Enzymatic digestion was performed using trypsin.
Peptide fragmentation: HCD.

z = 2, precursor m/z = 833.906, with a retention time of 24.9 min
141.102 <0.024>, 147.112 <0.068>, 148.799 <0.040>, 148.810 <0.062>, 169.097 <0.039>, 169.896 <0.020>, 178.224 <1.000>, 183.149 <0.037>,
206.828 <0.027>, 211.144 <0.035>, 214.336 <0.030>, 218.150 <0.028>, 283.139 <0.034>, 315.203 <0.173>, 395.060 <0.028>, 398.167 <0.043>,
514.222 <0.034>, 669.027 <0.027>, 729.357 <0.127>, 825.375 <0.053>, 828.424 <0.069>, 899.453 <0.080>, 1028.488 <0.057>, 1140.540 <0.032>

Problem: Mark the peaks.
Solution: 147.112 [y1], 183.149 [a2], 211.144 [b2], 218.150 [y2], 283.139 [internal PAN], 315.203 [y3], 398.167 [internal PAND], 729.357 [y7], 828.424 [y8], 899.453 [y9], 1028.488 [y10]

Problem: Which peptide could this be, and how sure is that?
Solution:
* LPANDQEAVGNNEPAK: 0.99

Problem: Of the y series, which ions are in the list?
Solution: y1, y2, y3, y7, y8, y9 and y10.

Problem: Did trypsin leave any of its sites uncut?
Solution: Count: 0.

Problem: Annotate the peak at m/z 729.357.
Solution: m/z 729.357, ion y7, the last 7 residues (GNNEPAK), charge 1+.